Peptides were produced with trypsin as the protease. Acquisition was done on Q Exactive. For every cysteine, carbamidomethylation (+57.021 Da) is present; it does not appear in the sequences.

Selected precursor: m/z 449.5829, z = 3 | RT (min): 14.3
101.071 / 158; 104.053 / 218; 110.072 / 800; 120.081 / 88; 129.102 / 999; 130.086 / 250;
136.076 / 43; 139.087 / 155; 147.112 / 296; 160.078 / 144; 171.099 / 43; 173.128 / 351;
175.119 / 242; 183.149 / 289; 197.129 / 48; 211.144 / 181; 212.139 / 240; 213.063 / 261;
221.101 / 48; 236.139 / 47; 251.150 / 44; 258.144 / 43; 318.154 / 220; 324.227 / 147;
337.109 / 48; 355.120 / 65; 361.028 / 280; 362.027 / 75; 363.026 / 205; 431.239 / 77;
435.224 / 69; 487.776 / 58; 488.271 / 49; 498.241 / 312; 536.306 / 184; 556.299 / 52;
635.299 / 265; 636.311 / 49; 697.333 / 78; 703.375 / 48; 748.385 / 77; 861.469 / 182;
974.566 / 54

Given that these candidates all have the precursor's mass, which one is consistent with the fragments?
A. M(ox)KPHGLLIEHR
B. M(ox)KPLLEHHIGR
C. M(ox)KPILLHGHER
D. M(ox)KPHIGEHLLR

Answer: C (M(ox)KPILLHGHER). Matching b and y ions: 4 for A, 7 for B, 9 for C and 4 for D.

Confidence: confident, 99%
Assigned peaks: [(110.072, "immonium H"), (498.241, "y4"), (635.299, "y5"), (175.119, "y1"), (212.139, "b2-CH4SO"), (318.154, "y5 2+"), (104.053, "immonium M"), (536.306, "y9 2+"), (861.469, "y7"), (324.227, "int(PIL)"), (748.385, "y6"), (431.239, "y7 2+"), (487.776, "y8 2+")]